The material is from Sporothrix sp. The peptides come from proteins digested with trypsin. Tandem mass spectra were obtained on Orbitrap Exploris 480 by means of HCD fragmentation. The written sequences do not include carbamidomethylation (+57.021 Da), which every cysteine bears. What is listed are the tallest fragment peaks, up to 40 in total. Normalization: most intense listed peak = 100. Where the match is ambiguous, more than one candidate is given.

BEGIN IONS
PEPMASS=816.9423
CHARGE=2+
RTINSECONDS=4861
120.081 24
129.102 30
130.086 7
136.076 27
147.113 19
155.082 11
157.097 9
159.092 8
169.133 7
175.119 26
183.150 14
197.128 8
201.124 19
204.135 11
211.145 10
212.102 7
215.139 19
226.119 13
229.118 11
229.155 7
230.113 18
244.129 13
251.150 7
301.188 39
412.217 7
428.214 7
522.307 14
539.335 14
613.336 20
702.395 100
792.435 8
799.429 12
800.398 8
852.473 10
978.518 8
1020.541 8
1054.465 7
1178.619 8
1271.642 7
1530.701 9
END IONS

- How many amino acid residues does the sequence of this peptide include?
  The peptide is 15 residues long.

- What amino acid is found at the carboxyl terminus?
  Lysine, symbol K.

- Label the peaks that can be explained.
  y(1) +K 147.113, y(2) +G 204.135, y(3) +P 301.188, y(6) +PSQ 613.336, y(11) 1178.619, b(1) +[+43.0058]-L 157.097, b(7) 792.435, b(9) +ID 1020.541, y(1)-NH3 130.086, y(4)-NH3 412.217, a(1) 129.102

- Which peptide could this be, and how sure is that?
  [+43.0058]-LGQISLHIDPSQPGK
Posterior probability: 85%

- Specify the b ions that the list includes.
  b1, b7 and b9.

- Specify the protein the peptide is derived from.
  Osmotic growth protein (OSM2, A0ABP0APL0, Sporothrix eucalyptigena), residues 480 to 494; number of other genes with the same peptide: 1.

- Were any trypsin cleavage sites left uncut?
  No missed cleavages.

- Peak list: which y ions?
  y1, y2, y3, y6 and y11.